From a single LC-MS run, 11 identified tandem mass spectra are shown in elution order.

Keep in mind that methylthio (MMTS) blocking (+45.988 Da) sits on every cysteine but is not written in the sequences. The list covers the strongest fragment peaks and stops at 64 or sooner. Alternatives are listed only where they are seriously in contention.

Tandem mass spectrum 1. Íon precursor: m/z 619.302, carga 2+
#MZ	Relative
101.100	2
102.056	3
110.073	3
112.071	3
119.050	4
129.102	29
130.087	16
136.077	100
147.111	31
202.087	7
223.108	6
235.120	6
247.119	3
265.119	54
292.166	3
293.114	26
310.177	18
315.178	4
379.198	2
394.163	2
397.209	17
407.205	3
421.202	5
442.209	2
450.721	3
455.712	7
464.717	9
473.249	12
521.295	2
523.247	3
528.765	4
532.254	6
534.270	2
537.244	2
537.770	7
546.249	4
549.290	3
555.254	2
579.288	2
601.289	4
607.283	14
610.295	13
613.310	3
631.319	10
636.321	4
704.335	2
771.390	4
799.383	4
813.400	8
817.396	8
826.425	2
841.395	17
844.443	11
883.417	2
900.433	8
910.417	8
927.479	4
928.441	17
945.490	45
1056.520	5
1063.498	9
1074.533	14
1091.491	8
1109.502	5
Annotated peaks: y1 +K (147.111); y2 +Y (310.177); y3 +S (397.209); y4 +H (534.270); y5 +P (631.319); y7 +GR (844.443); y8 +T (945.490); y8^2+ (473.249); y9 +E (1074.533); y9^2+ (537.770); b2 +YE (293.114); b3 +T (394.163); b5 +GR (607.283); b6 +P (704.335); b7 +H (841.395); b7^2+ (421.202); b8^2+ +S (464.717); b9 +Y (1091.491); b9^2+ (546.249); y1-H2O (129.102); y1-NH3 (130.087); y2-H2O (292.166); y3-H2O (379.198); y5-H2O (613.310); y7-H2O (826.425); y8-H2O (927.479); y9-H2O (1056.520); y9-H2O^2+ (528.765); b8-H2O (910.417); b8-H2O^2+ (455.712); b9-H2O^2+ (537.244); a2 (265.119); a5 (579.288); a7 (813.400); a9 (1063.498); p-H2O^2+ (610.295); int. PH (235.120); int. TGR (315.178); E immonium (102.056); H immonium (110.073); Y immonium (136.077)
Peptide: YETGRPHSYK
Posterior probability: 99%
Runners-up: -
PTMs: none | Calculated monoisotopic mass: 1236.5887 Da | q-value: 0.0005 | Observed mass: 1236.589 Da

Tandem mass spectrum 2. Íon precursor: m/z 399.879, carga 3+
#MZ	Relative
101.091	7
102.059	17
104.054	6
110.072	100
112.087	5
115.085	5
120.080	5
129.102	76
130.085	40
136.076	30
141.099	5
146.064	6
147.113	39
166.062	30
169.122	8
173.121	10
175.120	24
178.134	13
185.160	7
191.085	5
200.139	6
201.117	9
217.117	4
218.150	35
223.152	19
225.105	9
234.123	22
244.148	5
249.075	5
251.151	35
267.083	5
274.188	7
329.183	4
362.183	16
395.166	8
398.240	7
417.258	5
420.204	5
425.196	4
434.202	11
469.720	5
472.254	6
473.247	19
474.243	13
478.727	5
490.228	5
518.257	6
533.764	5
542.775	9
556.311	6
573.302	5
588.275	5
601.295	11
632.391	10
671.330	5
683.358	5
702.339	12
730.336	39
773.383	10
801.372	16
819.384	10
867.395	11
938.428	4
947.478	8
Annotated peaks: y1 +K (147.113); y2 +A (218.150); y8 (947.478); y8^2+ (474.243); y9^2+ +H (542.775); y9^3+ (362.183); b2 +LH (251.151); y1-H2O (129.102); y1-NH3 (130.085); y2-H2O (200.139); y3-H2O (329.183); y6-NH3 (730.336); y9-H2O^2+ (533.764); int. SLRD (472.254); H immonium (110.072); R-NH3 immonium (112.087)
Peptide: LHSLRDEEAK
Posterior probability: 90%
Runners-up: -
PTMs: none | Calculated monoisotopic mass: 1196.6149 Da | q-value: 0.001 | Observed mass: 1196.615 Da

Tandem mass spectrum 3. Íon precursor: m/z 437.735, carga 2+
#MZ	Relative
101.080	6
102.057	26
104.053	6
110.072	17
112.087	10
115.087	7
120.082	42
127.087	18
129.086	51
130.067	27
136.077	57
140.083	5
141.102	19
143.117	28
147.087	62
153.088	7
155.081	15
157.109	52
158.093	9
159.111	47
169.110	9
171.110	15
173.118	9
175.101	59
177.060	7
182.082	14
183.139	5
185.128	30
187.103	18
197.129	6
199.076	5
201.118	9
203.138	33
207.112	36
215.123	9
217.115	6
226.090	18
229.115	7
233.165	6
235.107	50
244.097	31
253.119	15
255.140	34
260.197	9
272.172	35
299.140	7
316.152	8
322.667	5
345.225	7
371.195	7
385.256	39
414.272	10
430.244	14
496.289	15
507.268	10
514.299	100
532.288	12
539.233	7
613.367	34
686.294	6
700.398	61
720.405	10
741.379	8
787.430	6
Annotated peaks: y2 +PR (272.172); y3 +I (385.256); y4 +E (514.299); y5 +V (613.367); y6 +S (700.398); y7 +S (787.430); y1-H2O (157.109); y1-NH3 (158.093); y4-H2O (496.289); int. SVE (316.152); R-NH3 immonium (112.087)
Peptide: SSSVEIPR
Posterior probability: 99%
Runners-up: -
PTMs: none | Calculated monoisotopic mass: 873.4556 Da | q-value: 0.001 | Observed mass: 873.455 Da

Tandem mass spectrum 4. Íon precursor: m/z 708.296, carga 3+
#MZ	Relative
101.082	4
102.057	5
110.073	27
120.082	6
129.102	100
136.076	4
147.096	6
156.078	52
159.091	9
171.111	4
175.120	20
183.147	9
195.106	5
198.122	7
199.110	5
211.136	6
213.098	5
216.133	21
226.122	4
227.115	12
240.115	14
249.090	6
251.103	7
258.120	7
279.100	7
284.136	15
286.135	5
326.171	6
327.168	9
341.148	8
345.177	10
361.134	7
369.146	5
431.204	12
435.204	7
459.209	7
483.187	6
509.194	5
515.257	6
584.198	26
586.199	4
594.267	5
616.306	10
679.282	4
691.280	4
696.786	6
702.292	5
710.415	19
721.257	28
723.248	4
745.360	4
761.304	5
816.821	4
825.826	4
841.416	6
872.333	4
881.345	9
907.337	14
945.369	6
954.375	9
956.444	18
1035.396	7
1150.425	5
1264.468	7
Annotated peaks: y1 +R (175.120); y3 +ME (435.204); y4 +C (584.198); y5 +H (721.257); y5^2+ (361.134); y6 +W (907.337); y7 +Q (1035.396); y8 +D (1150.425); y9 +N (1264.468); y10^2+ +K (696.786); y11^2+ +E (761.304); y12^2+ +E (825.826); y14^2+ +EQ (954.375); y15^3+ +K (679.282); b2 +SK (216.133); b3 +E (345.177); y7-H2O^2+ (509.194); y12-H2O^2+ (816.821); y13-NH3^2+ (881.345); y14-H2O^2+ (945.369); b2-H2O (198.122); b2-NH3 (199.110); b3-H2O (327.168); b7-H2O (841.416); b8-NH3 (956.444); p-H2O^3+ (702.292); H immonium (110.073); W immonium (159.091)
Peptide: SKEQEEKNDQWHCMER
Posterior probability: 99%
Runners-up: -
PTMs: only the fixed ones | Calculated monoisotopic mass: 2121.8666 Da | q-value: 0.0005 | Observed mass: 2121.866 Da

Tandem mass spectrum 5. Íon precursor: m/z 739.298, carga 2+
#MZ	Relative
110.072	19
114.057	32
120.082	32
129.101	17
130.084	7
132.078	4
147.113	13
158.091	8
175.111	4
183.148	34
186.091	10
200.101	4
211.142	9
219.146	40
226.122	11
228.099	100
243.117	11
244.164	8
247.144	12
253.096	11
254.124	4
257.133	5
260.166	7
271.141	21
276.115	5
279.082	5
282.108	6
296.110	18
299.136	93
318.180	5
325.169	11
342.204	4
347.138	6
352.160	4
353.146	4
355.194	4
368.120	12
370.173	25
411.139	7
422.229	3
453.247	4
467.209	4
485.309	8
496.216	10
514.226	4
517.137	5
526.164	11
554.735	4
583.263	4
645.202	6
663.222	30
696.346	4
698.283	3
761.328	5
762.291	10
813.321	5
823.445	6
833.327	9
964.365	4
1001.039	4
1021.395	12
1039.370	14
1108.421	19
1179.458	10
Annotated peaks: y1 +K (147.113); y2 +C (296.110); y3 +D (411.139); y4 +D (526.164); y5 +H (663.222); y6 +V (762.291); y7 +A (833.327); y8 +M (964.365); y9 +G (1021.395); y10 +S (1108.421); y11 +A (1179.458); b1 +(ac)-A (114.057); b2 +N (228.099); b3 +A (299.136); b4 +A (370.173); b6 +SG (514.226); y1-H2O (129.101); y1-NH3 (130.084); y2-NH3 (279.082); b3-NH3 (282.108); b4-H2O (352.160); b4-NH3 (353.146); b6-H2O (496.216); a2 (200.101); a3 (271.141); int. ASGM (347.138); int. HDD (368.120); H immonium (110.072)
Peptide: (ac)-ANAASGMAVHDDCK
Posterior probability: 99%
Runners-up: -
PTMs: acetylation on the N-terminus | Calculated monoisotopic mass: 1476.5796 Da | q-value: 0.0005 | Observed mass: 1476.581 Da

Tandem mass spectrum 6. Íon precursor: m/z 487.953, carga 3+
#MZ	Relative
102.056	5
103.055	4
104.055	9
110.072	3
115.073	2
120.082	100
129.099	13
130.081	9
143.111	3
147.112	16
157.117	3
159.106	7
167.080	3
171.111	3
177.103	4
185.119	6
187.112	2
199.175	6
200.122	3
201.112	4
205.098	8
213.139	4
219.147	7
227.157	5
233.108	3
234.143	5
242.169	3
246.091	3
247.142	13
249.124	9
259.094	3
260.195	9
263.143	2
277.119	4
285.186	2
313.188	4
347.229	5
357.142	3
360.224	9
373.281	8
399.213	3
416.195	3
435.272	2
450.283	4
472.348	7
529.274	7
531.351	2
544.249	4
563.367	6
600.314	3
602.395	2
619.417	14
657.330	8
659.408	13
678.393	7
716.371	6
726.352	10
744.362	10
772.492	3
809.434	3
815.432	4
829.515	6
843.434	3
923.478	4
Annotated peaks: y1 +K (147.112); y2 +I (260.195); y3 +L (373.281); y4 +V (472.348); y5 +F (619.417); b5 (529.274); b6 +A (600.314); b7 +G (657.330); b8 +S (744.362); b9 +V (843.434); y5-NH3 (602.395); b8-H2O (726.352); a8 (716.371); a9 (815.432); int. VF-CO (219.147); int. VF (247.142); F immonium (120.082)
Peptide: ISRGDAGSVFVLIK
Posterior probability: 99%
Runners-up: -
PTMs: none | Calculated monoisotopic mass: 1460.8351 Da | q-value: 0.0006 | Observed mass: 1460.837 Da

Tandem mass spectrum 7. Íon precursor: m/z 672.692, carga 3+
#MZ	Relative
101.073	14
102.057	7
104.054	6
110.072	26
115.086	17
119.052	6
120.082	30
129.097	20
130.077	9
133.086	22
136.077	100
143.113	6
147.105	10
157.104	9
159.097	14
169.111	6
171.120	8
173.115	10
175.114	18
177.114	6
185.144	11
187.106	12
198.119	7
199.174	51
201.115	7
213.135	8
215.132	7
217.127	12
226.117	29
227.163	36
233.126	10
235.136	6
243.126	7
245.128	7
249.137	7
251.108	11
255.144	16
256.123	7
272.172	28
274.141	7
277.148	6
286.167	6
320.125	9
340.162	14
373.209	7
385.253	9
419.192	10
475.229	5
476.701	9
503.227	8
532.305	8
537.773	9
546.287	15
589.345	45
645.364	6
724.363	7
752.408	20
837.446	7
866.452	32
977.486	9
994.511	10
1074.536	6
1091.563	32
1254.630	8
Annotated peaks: y2 +PR (272.172); y3 +I (385.253); y5 +GF (589.345); y6 +Y (752.408); y7 +N (866.452); y8 +Q (994.511); y9 +P (1091.563); y9^2+ (546.287); y10 +Y (1254.630); y2-NH3 (255.144); y8-NH3 (977.486); y9-NH3 (1074.536); y9-NH3^2+ (537.773); b6-H2O (645.364); int. SV (187.106); int. PQ (226.117); int. SSV (274.141); int. PQN (340.162); int. SSVV (373.209); int. YPQN (503.227); F immonium (120.082); Y immonium (136.077)
Peptide: ILYSSVVYPQNYGFIPR
Posterior probability: 99%
Runners-up: -
PTMs: none | Calculated monoisotopic mass: 2015.0516 Da | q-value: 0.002 | Observed mass: 2015.054 Da

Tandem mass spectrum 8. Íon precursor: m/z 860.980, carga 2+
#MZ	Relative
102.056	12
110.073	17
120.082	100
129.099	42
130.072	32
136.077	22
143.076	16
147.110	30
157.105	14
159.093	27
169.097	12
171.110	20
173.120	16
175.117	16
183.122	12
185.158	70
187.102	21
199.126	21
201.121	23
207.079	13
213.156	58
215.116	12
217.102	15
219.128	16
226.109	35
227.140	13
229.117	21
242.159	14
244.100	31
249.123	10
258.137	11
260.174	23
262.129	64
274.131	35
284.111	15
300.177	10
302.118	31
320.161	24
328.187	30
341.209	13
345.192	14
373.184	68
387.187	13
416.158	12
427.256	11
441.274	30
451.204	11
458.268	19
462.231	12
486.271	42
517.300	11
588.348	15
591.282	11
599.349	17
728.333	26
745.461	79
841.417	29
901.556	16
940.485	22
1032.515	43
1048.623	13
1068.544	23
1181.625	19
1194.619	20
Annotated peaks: y1 +R (175.117); y4 +AES (462.231); y6 +HE (728.333); y7 +I (841.417); y8 +V (940.485); y9 +Q (1068.544); y10 +L (1181.625); b4 (441.274); y3-H2O (373.184); int. VLD (328.187); int. VLDV (427.256); E immonium (102.056); H immonium (110.073)
Peptide: LVLDVLQVIHEAESR
Posterior probability: 99%
Runners-up: -
PTMs: none | Calculated monoisotopic mass: 1719.9519 Da | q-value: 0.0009 | Species: Solanum tuberosum | Observed mass: 1719.945 Da

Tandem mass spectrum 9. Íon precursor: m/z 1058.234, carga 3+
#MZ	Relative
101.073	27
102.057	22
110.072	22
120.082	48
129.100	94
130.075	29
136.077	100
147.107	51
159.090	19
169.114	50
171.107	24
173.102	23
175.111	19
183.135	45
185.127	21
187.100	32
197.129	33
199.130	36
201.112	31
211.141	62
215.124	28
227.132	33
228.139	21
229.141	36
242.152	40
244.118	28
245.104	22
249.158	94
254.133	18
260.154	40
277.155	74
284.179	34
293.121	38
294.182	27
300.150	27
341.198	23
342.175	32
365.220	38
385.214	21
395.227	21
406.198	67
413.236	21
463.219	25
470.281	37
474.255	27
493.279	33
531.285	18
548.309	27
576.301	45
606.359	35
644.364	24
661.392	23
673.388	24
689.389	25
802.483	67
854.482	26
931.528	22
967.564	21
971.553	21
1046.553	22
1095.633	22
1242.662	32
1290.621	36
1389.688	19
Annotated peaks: y2 +FK (294.182); y3 +A (365.220); y4 +Q (493.279); y5 +L (606.359); y7 +PV (802.483); y8 +E (931.528); y9 +D (1046.553); y11 +DE (1290.621); y12 +V (1389.688); y22^2+ (1242.662); b2 +LY (277.155); b3 +E (406.198); b5 +LG (576.301); b6 +L (689.389); a2 (249.158); a5 (548.309); a6 (661.392); int. YELG (463.219); int. PLMK (470.281); F immonium (120.082); Y immonium (136.077)
Peptide: LYELGLPLMKPSSIIQVDEDEPVLQAFK
Posterior probability: 90%
Runners-up: -
PTMs: none | Calculated monoisotopic mass: 3171.6777 Da | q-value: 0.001 | Species: Solanum tuberosum | Observed mass: 3171.680 Da

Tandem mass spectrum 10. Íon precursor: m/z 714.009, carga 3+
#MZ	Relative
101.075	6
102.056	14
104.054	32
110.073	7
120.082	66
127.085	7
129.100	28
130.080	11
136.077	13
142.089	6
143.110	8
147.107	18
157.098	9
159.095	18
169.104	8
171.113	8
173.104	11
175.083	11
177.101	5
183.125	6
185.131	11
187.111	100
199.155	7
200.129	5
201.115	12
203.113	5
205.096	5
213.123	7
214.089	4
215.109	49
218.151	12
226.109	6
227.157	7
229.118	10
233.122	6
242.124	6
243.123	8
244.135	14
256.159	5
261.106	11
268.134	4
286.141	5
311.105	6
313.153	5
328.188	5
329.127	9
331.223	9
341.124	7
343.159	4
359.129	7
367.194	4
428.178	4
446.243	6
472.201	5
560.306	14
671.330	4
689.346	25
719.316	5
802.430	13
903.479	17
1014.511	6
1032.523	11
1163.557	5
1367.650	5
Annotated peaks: y2 +AK (218.151); y5 +NDL (560.306); y6 +E (689.346); y7 +L (802.430); y8 +T (903.479); y9 +E (1032.523); y10 +M (1163.557); y12 +GF (1367.650); b3 +DVL (328.188); y6-H2O (671.330); y9-H2O (1014.511); a2 (187.111); int. VG (157.098); int. GF-CO (177.101); int. GF (205.096); int. LD (229.118); int. LDG (286.141); int. NDL (343.159); int. LEND (472.201); E immonium (102.056); M immonium (104.054); F immonium (120.082)
Peptide: DVLDGSSVGFMETLENDLAK
Posterior probability: 90%
Runners-up: -
PTMs: none | Calculated monoisotopic mass: 2139.0042 Da | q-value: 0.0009 | Observed mass: 2139.005 Da

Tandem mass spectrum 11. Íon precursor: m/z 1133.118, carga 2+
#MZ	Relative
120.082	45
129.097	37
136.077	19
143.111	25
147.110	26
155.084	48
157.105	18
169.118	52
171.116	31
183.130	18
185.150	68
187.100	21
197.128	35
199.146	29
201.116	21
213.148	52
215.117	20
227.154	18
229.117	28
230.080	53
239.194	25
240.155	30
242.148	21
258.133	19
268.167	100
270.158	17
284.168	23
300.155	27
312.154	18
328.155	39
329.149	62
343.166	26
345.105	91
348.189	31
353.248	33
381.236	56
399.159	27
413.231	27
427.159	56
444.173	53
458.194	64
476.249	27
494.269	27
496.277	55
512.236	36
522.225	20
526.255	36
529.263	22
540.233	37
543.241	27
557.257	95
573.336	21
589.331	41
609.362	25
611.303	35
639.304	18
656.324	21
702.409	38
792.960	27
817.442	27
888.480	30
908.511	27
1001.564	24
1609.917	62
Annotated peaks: y1 +K (147.110); y3 +NS (348.189); y4 +Q (476.249); y5 +L (589.331); y6 +I (702.409); y7 +D (817.442); y8 +A (888.480); y9 +L (1001.564); y15 (1609.917); b5 (557.257); b6 +V (656.324); b5-NH3 (540.233); b6-NH3 (639.304); a5 (529.263); int. PVA (268.167); int. ALD (300.155); int. DVP (312.154); int. DND (345.105); int. DNDV (444.173); int. PVALD (496.277); int. PVALDI (609.362)
Peptide: VLDNDVPVALDILADILQNSK
Posterior probability: 99%
Runners-up: -
PTMs: none | Calculated monoisotopic mass: 2264.2264 Da | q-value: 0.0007 | Observed mass: 2264.221 Da

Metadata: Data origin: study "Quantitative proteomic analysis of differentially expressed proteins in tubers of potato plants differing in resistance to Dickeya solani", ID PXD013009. Species sampled: Solanum tuberosum. Conditions of this sample: material: tuber tissue. The digestion used trypsin. Instrument: Q Exactive.